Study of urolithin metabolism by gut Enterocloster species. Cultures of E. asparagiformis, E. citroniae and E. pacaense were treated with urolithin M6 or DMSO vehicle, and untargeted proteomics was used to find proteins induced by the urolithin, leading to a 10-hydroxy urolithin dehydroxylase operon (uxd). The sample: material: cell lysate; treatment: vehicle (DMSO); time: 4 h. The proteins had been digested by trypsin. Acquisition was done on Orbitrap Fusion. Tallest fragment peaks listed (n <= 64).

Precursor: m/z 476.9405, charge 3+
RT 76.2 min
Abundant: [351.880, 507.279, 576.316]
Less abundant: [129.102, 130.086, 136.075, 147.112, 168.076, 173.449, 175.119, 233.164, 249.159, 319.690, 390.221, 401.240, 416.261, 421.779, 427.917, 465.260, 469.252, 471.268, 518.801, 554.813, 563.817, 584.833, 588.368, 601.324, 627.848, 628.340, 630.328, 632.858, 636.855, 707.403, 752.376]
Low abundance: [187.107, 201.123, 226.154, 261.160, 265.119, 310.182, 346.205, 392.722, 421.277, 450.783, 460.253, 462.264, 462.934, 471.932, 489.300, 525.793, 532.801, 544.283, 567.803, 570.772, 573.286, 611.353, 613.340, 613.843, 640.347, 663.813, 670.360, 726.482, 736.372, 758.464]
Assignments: y1 (175.12) | y3 (416.26) | y5 (628.34) | y6^2+ (392.72) | y8^3+ (351.88) | y9^2+ (584.83) | y9^3+ (390.22) | y10^3+ (427.92) | b2 (261.16) | b6^2+ (401.24) | b8^2+ (507.28) | b9^2+ (563.82) | b10^2+ (627.85) | y7-17^2+ (462.26) | y8-17^2+ (518.80) | y9-17^2+ (576.32) | y10-17^2+ (632.86) | b9-18^2+ (554.81) | a2 (233.16) | p-17^3+ (471.27)
Match: FLDLRRPDIQR
Posterior probability: 0.50
Could also be: FLDLRRPDLQR (0.50)